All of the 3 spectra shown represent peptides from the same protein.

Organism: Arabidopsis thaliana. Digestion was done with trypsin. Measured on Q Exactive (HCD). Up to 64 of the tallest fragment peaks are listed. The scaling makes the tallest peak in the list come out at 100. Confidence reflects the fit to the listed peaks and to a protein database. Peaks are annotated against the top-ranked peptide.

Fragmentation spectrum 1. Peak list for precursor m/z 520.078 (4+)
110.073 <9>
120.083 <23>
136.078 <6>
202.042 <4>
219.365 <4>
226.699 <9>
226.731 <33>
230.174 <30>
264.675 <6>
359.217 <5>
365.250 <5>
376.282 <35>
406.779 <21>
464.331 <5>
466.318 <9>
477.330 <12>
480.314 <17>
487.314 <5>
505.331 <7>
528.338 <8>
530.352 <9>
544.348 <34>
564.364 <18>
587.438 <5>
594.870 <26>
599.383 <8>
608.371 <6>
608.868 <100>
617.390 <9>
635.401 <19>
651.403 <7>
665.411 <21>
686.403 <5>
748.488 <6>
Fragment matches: y1 +K(+229.16) = 376.282 | y2 +T = 477.330 | y3 +S = 564.364 | y4 +A = 635.401 | y5 +I = 748.488 | b1 +(+229.16)-K(+229.16) = 587.438 | b3^2+ +PQ = 406.779 | b4^2+ +F = 480.314 | b5^2+ +Q = 544.348 | b6^2+ +E = 608.868 | b7^2+ +I = 665.411 | y4-H2O = 617.390 | F immonium = 120.083 | tag ion = 230.174
Possible sequences: {"(+229.16)-K(+229.16)PQFQEIIASTK(+229.16)": "confident"}

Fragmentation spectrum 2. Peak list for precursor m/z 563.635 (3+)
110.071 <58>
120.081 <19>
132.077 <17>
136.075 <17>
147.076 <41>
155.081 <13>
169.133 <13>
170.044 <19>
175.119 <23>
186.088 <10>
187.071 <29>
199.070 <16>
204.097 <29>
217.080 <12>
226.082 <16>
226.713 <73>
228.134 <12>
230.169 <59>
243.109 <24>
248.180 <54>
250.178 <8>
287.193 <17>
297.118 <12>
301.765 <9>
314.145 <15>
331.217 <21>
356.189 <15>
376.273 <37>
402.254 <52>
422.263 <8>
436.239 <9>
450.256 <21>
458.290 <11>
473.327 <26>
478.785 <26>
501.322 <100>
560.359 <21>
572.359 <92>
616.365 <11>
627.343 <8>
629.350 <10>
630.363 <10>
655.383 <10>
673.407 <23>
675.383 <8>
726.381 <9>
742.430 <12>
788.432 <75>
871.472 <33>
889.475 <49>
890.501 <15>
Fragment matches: y1 +Q = 147.076 | y2 +G = 204.097 | b1 +(+229.16)-T = 331.217 | b2 +A = 402.254 | b3 +V = 501.322 | b4 +A = 572.359 | b5 +T = 673.407 | b6 +D = 788.432 | b7 +T = 889.475 | y2-H2O = 186.088 | y2-NH3 = 187.071 | y3-H2O = 314.145 | b7-H2O = 871.472 | a3 = 473.327 | int(TD-H2O) = 199.070 | int(TD) = 217.080 | int(LN) = 228.134 | int(NQ) = 243.109 | int(LNQ) = 356.189 | tag ion = 230.169
Possible sequences: {"(+229.16)-TAVATDTILNQQGQ": "confident"}

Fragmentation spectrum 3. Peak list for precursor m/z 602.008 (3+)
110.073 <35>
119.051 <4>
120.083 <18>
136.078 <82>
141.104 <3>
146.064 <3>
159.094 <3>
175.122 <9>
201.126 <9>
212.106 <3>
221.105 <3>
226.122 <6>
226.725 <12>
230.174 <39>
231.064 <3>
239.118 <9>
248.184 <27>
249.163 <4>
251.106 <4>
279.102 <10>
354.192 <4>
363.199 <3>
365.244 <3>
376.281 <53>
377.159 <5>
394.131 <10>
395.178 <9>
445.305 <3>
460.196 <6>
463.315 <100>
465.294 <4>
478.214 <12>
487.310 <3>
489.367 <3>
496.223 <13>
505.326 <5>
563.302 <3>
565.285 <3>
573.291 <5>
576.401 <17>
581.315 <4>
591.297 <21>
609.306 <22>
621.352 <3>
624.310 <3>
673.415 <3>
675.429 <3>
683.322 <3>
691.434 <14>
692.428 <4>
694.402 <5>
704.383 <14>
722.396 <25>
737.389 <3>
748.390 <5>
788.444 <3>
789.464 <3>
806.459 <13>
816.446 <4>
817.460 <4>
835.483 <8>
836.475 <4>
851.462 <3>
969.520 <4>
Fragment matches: y1 +K(+229.16) = 376.281 | y2 +S = 463.315 | y3 +L = 576.401 | y4 +D = 691.434 | y5 +D = 806.459 | y6 +Y = 969.520 | b3 +EQH = 395.178 | b4 +T = 496.223 | b5 +L = 609.306 | b6 +I = 722.396 | b7 +I = 835.483 | y2-H2O = 445.305 | y4-H2O = 673.415 | y5-H2O = 788.444 | b3-H2O = 377.159 | b4-H2O = 478.214 | b5-H2O = 591.297 | b6-H2O = 704.383 | a5 = 581.315 | a6 = 694.402 | int(LS) = 201.126 | int(HT-H2O) = 221.105 | int(DD) = 231.064 | int(HT) = 239.118 | int(YD-CO) = 251.106 | int(YD) = 279.102 | int(YDD) = 394.131 | int(HTLI) = 465.294 | H immonium = 110.073 | Y immonium = 136.078 | tag ion = 230.174 | y4 13C = 692.428 | b7 13C = 836.475
Possible sequences: {"EQHTLIIYDDLSK(+229.16)": "confident"}

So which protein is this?
ATP synthase subunit alpha, chloroplastic (atpA, P56757).

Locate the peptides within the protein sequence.
TAVATDTILNQQGQ (177-190), EQHTLIIYDDLSK (254-266), KPQFQEIIASTK (469-480).

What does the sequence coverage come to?
The covered part amounts to 39 of 507 residues (8%).